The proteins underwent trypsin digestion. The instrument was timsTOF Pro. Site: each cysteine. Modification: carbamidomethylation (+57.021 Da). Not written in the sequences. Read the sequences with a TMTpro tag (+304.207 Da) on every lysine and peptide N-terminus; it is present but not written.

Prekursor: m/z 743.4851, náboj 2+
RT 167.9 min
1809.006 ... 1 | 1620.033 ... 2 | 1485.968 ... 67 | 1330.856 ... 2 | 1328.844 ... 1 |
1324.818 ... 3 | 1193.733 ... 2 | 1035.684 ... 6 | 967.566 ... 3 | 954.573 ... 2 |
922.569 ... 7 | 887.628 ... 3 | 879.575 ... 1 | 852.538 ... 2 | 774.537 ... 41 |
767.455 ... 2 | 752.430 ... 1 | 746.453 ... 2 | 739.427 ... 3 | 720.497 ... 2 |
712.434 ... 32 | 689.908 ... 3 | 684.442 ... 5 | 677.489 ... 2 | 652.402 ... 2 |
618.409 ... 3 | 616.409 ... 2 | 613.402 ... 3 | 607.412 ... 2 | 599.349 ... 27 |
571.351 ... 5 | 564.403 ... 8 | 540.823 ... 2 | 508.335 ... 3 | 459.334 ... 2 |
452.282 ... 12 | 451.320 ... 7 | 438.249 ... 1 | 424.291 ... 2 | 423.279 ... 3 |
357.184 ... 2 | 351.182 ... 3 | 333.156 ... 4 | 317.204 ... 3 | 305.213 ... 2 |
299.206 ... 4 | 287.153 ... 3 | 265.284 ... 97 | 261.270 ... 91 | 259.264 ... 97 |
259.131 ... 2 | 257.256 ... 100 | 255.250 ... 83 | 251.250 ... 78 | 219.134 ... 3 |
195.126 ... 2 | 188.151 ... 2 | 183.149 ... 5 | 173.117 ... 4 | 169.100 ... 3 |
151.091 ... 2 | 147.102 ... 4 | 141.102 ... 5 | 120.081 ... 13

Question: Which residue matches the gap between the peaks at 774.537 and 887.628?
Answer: That is a gap of 113.091, so it matches leucine or isoleucine (L/I) (residue mass 113.084).

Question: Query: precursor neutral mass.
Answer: 1484.956 Da; that is (m/z − 1.00728) times 2.

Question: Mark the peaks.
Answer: 120.081 [immonium F], 305.213 [tag ion], 424.291 [a1], 451.320 [y1], 452.282 [b1], 564.403 [y2], 571.351 [a2], 599.349 [b2], 677.489 [y3], 684.442 [a3], 712.434 [b3], 774.537 [y4], 887.628 [y5], 922.569 [b5], 1485.968 [p]

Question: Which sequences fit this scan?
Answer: FFLPLLK (85%)

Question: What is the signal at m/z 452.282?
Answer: m/z 452.282 represents b1, namely the first residue (F), charge 1+.